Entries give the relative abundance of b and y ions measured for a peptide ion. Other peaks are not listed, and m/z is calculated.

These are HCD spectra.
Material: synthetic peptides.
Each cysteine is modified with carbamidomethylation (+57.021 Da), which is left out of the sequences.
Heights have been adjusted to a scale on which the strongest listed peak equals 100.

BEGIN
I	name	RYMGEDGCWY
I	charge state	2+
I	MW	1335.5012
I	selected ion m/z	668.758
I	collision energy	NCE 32
#;Product m/z;Relative;assignment
1;969.355;100.0;b8
2;752.303;32.0;b6
3;809.325;31.0;b7
4;182.081;24.0;y1
5;637.276;17.0;b5
6;1155.435;14.0;b9
7;368.160;13.0;y2
8;451.212;11.0;b3
9;508.234;4.0;b4
10;320.172;3.0;b2
11;376.655;1.0;b6++
12;405.166;1.0;b7++
END

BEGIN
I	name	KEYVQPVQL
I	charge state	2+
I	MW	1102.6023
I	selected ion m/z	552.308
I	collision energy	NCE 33
#;Product m/z;Relative;assignment
1;648.335;100.0;b5
2;260.160;35.0;y2
3;844.456;34.0;b7
4;324.671;29.0;b5++
5;520.277;26.0;b4
6;132.102;21.0;y1
7;456.282;21.0;y4
8;258.145;9.0;b2
9;421.208;9.0;b3
10;373.198;8.0;b6++
11;745.388;7.0;b6
12;972.515;6.0;b8
13;359.229;2.0;y3
14;584.340;2.0;y5
END

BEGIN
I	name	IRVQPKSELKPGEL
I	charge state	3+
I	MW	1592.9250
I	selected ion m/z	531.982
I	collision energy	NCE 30
#;Product m/z;Relative;assignment
1;497.319;100.0;b4
2;526.317;47.6;b9++
3;415.219;38.1;y4
4;872.472;38.1;y8
5;132.102;33.3;y1
6;590.364;28.6;b10++
7;405.253;19.0;b7++
8;731.922;19.0;b13++
9;543.314;14.3;y5
10;549.314;14.3;y10++
11;656.398;14.3;y6
12;785.440;14.3;y7
13;249.163;9.5;b4++
14;270.192;9.5;b2
15;361.737;9.5;b6++
16;469.775;9.5;b8++
17;722.467;9.5;b6
18;667.401;4.8;b12++
19;1051.626;4.8;b9
END

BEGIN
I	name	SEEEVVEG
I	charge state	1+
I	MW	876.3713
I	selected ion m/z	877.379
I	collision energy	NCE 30
#;Product m/z;Relative;assignment
1;475.167;100.0;b4
2;574.235;57.0;b5
3;346.124;41.0;b3
4;217.082;40.0;b2
5;673.304;10.0;b6
6;205.082;5.0;y2
7;304.150;5.0;y3
8;802.346;2.0;b7
9;403.219;1.0;y4
END

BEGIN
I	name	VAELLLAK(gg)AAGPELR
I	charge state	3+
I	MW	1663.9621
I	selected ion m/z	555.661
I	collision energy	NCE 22
#;Product m/z;Relative;assignment
1;747.936;100.0;y13++
2;571.320;58.0;y5
3;783.454;52.0;y14++
4;626.872;48.0;y11++
5;570.330;47.0;y10++
6;171.113;39.0;b2
7;514.298;39.0;y4
8;683.414;38.0;y12++
9;642.357;32.0;y6
10;513.788;31.0;y9++
11;713.394;25.0;y7
12;300.155;21.0;b3
13;526.324;20.0;b5
14;478.270;18.0;y8++
15;413.239;16.0;b4
16;639.408;15.0;b6
17;710.445;9.0;b7
18;286.164;7.0;y5++
19;257.653;6.0;y4++
20;288.203;4.0;y2
21;321.682;4.0;y6++
22;512.313;4.0;b9++
23;955.532;4.0;y8
24;357.201;3.0;y7++
25;476.795;3.0;b8++
26;547.832;3.0;b10++
27;576.343;3.0;b11++
28;1023.620;3.0;b9
29;1026.569;3.0;y9
30;175.119;2.0;y1
31;952.583;2.0;b8
32;1139.653;2.0;y10
33;1151.678;1.0;b11
END

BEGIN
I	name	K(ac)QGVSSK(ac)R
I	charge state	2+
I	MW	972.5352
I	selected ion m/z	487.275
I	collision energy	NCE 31
#;Product m/z;Relative;assignment
1;675.378;100.0;y6
2;519.289;28.0;y4
3;299.171;27.0;b2
4;803.437;18.0;y7
5;618.357;8.0;y5
6;356.193;7.0;b3
7;432.257;5.0;y3
8;175.119;4.0;y1
9;455.261;3.0;b4
10;345.224;2.0;y2
END

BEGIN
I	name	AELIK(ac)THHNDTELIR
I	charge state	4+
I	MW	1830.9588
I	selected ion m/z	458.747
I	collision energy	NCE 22
#;Product m/z;Relative;assignment
1;544.634;100.0;y13+++
2;201.087;21.0;b2
3;506.939;19.0;y12+++
4;703.363;17.0;y11++
5;401.287;10.0;y3
6;587.648;10.0;y14+++
7;530.330;7.0;y4
8;716.347;6.0;b12++
9;288.203;5.0;y2
10;618.310;5.0;y10++
11;401.204;3.0;b10+++
12;469.244;3.0;y11+++
13;601.302;3.0;b10++
14;631.377;3.0;y5
15;651.826;3.0;b11++
16;759.905;3.0;y12++
17;175.119;2.0;y1
18;314.171;2.0;b3
19;434.886;2.0;b11+++
20;477.900;2.0;b12+++
21;499.257;2.0;y8++
22;567.786;2.0;y9++
23;201.147;1.0;y3++
END

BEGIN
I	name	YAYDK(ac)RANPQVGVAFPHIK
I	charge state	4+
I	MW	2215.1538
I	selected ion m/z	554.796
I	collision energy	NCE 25
#;Product m/z;Relative;assignment
1;712.414;100.0;y6
2;703.347;97.0;b12++
3;494.309;78.0;y4
4;625.302;77.0;b10++
5;868.504;73.0;y8
6;661.358;64.0;y17+++
7;641.377;46.0;y5
8;235.108;40.0;b2
9;512.746;30.0;b8++
10;752.881;25.0;b13++
11;674.836;24.0;b11++
12;788.399;22.0;b14++
13;811.482;22.0;y7
14;469.233;20.0;b12+++
15;596.846;19.0;y11++
16;967.572;19.0;y9
17;417.204;17.0;b10+++
18;1024.485;17.0;b8
19;356.711;15.0;y6++
20;434.756;15.0;y8++
21;685.037;14.0;y18+++
22;450.226;10.0;b11+++
23;247.658;9.0;y4++
24;147.113;8.0;y1
25;321.192;8.0;y5++
26;260.197;7.0;y2
27;397.256;7.0;y3
28;406.245;7.0;y7++
29;484.290;7.0;y9++
30;561.272;7.0;b9++
31;502.256;6.0;b13+++
32;607.004;6.0;y16+++
33;652.995;6.0;b17+++
34;398.233;3.0;y11+++
35;525.935;3.0;b14+++
36;568.662;3.0;y15+++
37;374.517;2.0;b9+++
38;910.460;2.0;b16++
END

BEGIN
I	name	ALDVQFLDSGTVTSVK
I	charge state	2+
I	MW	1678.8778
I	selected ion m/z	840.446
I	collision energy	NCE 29
#;Product m/z;Relative;assignment
1;300.155;100.0;b3
2;1153.610;85.0;y11
3;893.457;58.0;y9
4;1006.542;58.0;y10
5;1281.668;40.0;y12
6;778.430;35.0;y8
7;185.128;25.0;b2
8;434.261;23.0;y4
9;399.224;19.0;b4
10;333.213;13.0;y3
11;674.351;13.0;b6
12;691.398;13.0;y7
13;527.282;11.0;b5
14;147.113;8.0;y1
15;533.329;7.0;y5
16;1495.764;7.0;y14
17;1380.737;6.0;y13
18;634.377;5.0;y6
19;246.181;4.0;y2
20;989.494;4.0;b9
21;787.435;2.0;b7
22;1246.631;2.0;b12
END

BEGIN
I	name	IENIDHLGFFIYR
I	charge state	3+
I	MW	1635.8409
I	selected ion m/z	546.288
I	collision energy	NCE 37
#;Product m/z;Relative;assignment
1;802.425;100.0;y6
2;915.509;51.0;y7
3;1052.568;21.0;y8
4;175.119;20.0;y1
5;243.134;19.0;b2
6;1167.595;18.0;y9
7;598.335;17.0;y4
8;526.787;16.0;y8++
9;338.182;15.0;y2
10;451.266;13.0;y3
11;745.403;12.0;y5
12;584.301;7.0;y9++
13;357.177;5.0;b3
14;697.864;5.0;y11++
15;722.347;5.0;b6
16;762.386;4.0;y12++
17;585.288;2.0;b5
18;640.843;2.0;y10++
19;650.340;2.0;b11++
20;1280.679;2.0;y10
END

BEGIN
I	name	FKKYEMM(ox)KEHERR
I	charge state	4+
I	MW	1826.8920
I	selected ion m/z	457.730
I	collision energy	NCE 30
#;Product m/z;Relative;assignment
1;518.250;100.0;y11+++
2;560.948;47.4;y12+++
3;712.824;29.0;y10++
4;427.733;26.3;y6++
5;475.552;21.1;y10+++
6;166.114;18.4;y2++
7;175.119;18.4;y1
8;299.164;18.4;y4++
9;276.171;15.8;b2
10;566.771;13.2;y8++
11;631.292;13.2;y9++
12;363.686;10.5;y5++
13;378.183;10.5;y8+++
14;331.220;7.9;y2
15;501.251;7.9;y7++
16;776.872;7.9;y11++
END

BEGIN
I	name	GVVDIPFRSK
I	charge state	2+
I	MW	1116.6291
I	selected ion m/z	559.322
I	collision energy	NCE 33
#;Product m/z;Relative;assignment
1;634.367;100.0;y5
2;862.478;35.0;y7
3;747.451;27.0;y6
4;157.097;20.0;b2
5;371.193;20.0;b4
6;961.547;15.0;y8
7;481.277;8.0;y8++
8;256.166;7.0;b3
9;317.687;7.0;y5++
10;374.229;4.0;y6++
11;537.314;4.0;y4
12;147.113;3.0;y1
13;431.743;2.0;y7++
14;484.277;2.0;b5
15;390.246;1.0;y3
END

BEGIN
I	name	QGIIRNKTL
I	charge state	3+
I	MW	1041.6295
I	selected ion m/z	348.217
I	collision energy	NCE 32
#;Product m/z;Relative;assignment
1;132.102;100.0;y1
2;372.740;79.0;y6++
3;631.389;71.0;y5
4;233.150;67.0;y2
5;744.473;62.0;y6
6;456.275;59.0;b8++
7;316.198;58.0;y5++
8;568.357;24.0;b5
9;457.793;15.0;y8++
10;405.751;12.0;b7++
11;284.682;11.0;b5++
12;475.287;6.0;y4
END

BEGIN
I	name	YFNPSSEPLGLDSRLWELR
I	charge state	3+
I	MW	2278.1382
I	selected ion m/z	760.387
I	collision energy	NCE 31
#;Product m/z;Relative;assignment
1;927.989;100.0;y16++
2;985.010;36.0;y17++
3;727.909;32.0;y12++
4;311.139;20.0;b2
5;879.463;20.0;y15++
6;835.947;17.0;y14++
7;288.203;10.0;y2
8;480.275;9.0;y7++
9;175.119;7.0;y1
10;425.182;7.0;b3
11;792.431;6.0;y13++
12;959.542;6.0;y7
13;622.841;5.0;y10++
14;1058.545;4.0;y18++
15;679.383;3.0;y11++
16;537.788;1.0;y8++
17;1454.811;1.0;y12
END